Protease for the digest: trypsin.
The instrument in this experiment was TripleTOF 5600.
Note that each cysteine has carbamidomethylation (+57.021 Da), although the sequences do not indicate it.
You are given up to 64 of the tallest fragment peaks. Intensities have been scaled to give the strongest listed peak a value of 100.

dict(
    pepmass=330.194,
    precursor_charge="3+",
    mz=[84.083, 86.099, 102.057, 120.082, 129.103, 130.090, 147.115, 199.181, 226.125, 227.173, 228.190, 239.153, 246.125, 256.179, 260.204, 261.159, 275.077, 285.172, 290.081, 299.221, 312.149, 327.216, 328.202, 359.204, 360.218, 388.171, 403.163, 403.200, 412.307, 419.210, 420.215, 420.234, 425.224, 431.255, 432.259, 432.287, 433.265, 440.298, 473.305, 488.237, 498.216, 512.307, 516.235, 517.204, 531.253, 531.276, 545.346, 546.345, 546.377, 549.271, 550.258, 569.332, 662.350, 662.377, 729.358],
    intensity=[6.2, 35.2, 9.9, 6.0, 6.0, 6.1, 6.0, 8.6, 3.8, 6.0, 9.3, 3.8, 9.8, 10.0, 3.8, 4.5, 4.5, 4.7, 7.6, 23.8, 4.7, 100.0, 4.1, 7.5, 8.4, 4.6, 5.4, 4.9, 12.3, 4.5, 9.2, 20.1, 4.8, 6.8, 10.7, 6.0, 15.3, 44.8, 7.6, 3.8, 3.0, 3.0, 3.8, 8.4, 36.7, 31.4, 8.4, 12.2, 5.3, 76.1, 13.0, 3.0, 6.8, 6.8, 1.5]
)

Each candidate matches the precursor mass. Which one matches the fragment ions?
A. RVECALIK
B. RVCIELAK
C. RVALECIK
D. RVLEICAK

Pick C, RVALECIK. b and y ions matched to peaks: 3 for A, 2 for B, 10 for C and 2 for D.

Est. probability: 99%
Fragment assignments:
Imm-L/I	86.099
y1-H2O	129.103
y1	147.115
b2-NH3	239.153
b2	256.179
b5++	285.172
int. EC	290.081
a3	299.221
b3	327.216
int. LEC	403.163
y3-NH3	403.200
a4	412.307
y3	420.234
b4	440.298
y4-H2O	531.253
y4	549.271
b5	569.332
y5	662.350
b6	729.358